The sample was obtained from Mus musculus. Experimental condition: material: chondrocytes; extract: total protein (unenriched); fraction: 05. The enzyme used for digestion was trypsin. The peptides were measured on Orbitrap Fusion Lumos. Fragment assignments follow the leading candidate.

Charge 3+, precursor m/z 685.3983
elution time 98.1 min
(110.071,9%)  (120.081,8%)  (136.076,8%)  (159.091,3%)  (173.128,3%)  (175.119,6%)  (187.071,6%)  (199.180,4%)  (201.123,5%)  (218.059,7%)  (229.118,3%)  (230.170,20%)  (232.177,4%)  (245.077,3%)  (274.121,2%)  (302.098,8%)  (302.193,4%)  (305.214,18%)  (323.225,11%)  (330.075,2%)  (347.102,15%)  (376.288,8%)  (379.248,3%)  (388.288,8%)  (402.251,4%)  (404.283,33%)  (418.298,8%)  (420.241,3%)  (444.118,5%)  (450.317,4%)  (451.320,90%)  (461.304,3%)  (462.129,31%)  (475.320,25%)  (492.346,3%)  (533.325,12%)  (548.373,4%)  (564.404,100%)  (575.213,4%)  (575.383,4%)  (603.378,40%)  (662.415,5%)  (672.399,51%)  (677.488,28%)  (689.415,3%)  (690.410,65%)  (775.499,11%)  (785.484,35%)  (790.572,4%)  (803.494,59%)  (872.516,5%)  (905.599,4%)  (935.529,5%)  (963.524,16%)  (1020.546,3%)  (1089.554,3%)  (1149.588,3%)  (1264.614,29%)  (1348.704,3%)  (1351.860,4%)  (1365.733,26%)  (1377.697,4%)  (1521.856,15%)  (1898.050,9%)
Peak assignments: 173.128 [internal SL-CO] | 187.071 [internal GE] | 201.123 [internal SL] | 218.059 [internal C[Carbamidomethyl]G] | 229.118 [internal DL] | 245.077 [internal ED] | 274.121 [internal LC[Carbamidomethyl]] | 302.098 [internal GED] | 305.214 [whole tag] | 347.102 [internal C[Carbamidomethyl]GE] | 376.288 [a1] | 404.283 [b1] | 451.320 [y1] | 462.129 [internal C[Carbamidomethyl]GED] | 475.320 [b2] | 564.404 [y2] | 575.383 [a3] | 603.378 [b3] | 662.415 [a4] | 672.399 [b4-H2O] | 677.488 [y3] | 690.410 [b4] | 775.499 [a5] | 785.484 [b5-H2O] | 790.572 [y4] | 803.494 [b5] | 905.599 [y5] | 935.529 [a6] | 963.524 [b6] | 1020.546 [b7] | 1149.588 [b8] | 1264.614 [b9] | 1377.697 [b10]
Hits:
1. [TMTpro]-VAQSLC[Carbamidomethyl]GEDLIIK[TMTpro] [near certain, 99%]
Chemical formula: C78[13C]14H158N18[15N]4O27S; Theoretical neutral mass: 2053.1739 Da; Mass error: -0.4 ppm; Intensity explained: 78%; Backbone bonds with an ion: 12 of 12; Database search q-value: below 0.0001; Taxon: Mus musculus; Measured neutral mass: 2053.173 Da; Order not fixed by the main ion series: none